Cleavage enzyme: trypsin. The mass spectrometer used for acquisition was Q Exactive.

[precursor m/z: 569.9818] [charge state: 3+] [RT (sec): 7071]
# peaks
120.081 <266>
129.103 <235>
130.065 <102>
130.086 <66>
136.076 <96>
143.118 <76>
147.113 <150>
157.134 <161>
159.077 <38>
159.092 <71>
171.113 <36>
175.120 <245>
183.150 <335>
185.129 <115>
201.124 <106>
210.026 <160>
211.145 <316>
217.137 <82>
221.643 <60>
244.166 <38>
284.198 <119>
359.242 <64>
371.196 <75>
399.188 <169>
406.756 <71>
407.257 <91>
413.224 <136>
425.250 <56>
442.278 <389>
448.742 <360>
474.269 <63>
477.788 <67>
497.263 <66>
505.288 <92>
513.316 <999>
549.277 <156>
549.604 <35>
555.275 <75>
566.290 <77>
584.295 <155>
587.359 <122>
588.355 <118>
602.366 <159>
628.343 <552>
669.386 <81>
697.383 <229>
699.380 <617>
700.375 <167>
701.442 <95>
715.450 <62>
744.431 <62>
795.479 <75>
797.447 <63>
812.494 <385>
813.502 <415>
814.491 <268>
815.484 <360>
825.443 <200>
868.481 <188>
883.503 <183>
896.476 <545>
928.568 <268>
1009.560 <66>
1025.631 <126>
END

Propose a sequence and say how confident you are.
1. RPGWSLQALADAPLGR	confident, 99%

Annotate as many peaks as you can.
internal LG-CO 143.118; internal AL-CO 157.134; imm(W) 159.092; internal LG 171.113; y1 175.120; internal PL-CO 183.150; internal AL 185.129; internal SL 201.124; internal PL 211.145; y4^2+ 221.643; internal ALAD 371.196; b7^2+ 413.224; y4-NH3 425.250; y4 442.278; b8^2+ 448.742; b4 497.263; b9^2+ 505.288; y5 513.316; b5-H2O 566.290; b5 584.295; y6 628.343; a6 669.386; b6 697.383; y7 699.380; a7 797.447; b7 825.443; a8 868.481; y9 883.503; b8 896.476; b9 1009.560

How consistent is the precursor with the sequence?
The theoretical value, m/z 569.9812, yields a relative error of +1.1 ppm.